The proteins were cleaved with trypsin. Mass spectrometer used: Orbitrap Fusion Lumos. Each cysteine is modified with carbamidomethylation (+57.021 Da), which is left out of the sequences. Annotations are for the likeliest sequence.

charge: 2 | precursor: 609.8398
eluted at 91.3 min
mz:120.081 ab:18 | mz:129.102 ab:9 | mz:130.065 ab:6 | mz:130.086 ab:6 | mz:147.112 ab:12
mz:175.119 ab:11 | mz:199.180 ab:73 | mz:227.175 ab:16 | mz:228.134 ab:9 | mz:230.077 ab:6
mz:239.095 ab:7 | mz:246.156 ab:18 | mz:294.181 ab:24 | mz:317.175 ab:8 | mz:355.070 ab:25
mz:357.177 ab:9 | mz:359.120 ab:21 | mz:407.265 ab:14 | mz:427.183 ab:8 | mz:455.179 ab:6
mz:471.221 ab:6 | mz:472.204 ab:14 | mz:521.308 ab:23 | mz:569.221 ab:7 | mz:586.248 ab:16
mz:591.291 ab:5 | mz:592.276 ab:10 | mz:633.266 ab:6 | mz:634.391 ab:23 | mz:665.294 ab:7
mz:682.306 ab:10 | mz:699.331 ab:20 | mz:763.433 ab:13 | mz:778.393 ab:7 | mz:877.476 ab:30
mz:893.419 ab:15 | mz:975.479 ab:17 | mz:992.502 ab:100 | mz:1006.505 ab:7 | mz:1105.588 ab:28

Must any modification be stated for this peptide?
No, there is none to report.

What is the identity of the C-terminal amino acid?
Lysine (K).

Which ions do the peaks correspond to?
y1 = 147.112 | y2 = 294.181 | y3 = 407.265 | y4 = 521.308 | y5 = 634.391 | y6 = 763.433 | y7 = 877.476 | y8 = 992.502 | y9 = 1105.588 | b2 = 227.175 | y1-H2O = 129.102 | y1-NH3 = 130.086 | y8-NH3 = 975.479 | a2 = 199.180 | int LN = 228.134 | int DN = 230.077 | int NEL = 357.177 | int DNE = 359.120 | int NELN = 471.221 | int LDNE = 472.204 | Imm-F = 120.081

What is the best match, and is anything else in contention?
LLDNELNIFK
Confidence: confident